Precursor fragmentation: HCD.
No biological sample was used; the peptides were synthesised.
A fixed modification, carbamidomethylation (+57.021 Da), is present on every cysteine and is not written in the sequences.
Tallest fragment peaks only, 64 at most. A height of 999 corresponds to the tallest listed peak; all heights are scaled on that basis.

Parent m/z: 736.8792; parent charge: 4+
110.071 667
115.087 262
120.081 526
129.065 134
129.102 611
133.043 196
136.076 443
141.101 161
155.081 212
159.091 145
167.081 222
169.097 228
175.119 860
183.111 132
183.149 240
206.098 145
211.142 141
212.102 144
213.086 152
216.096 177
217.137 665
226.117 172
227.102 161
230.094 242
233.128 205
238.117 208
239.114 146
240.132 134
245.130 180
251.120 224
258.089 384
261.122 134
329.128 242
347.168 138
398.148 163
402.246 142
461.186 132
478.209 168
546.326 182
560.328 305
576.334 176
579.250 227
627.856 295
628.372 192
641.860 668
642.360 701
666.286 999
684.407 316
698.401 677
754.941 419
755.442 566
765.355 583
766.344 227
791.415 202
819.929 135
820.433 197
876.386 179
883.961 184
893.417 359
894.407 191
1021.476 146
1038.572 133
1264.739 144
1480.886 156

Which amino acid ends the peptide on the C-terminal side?
Residue: arginine (R).

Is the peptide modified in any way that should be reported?
No modification to report.

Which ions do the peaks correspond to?
mz,ion
666.286,y6
175.119,y1
642.360,b11++ isotope
698.401,b12++
641.860,b11++
110.071,imm. H
217.137,a2
765.355,y7
755.442,b13++ isotope
136.076,imm. Y
754.941,b13++
258.089,internal PC
893.417,y8
560.328,b10++
329.128,internal PCA
230.094,internal PC-CO
183.149,internal LP-CO
579.250,y5
766.344,y14-H2O++
133.043,imm. C(cam)
245.130,b2
876.386,y8-NH3
216.096,internal SQ
478.209,y4
1021.476,y9
211.142,internal LP
347.168,y3
461.186,y4-NH3

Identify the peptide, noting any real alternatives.
MLGSKPRVHLYILPCASQQVSTMGDR (99%)

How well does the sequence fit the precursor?
Calculated m/z: 736.8793; error: -0.1 ppm.

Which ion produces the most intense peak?
The annotation at m/z 666.286 is y6, which stands for the last 6 residues (STMGDR), charge 1+.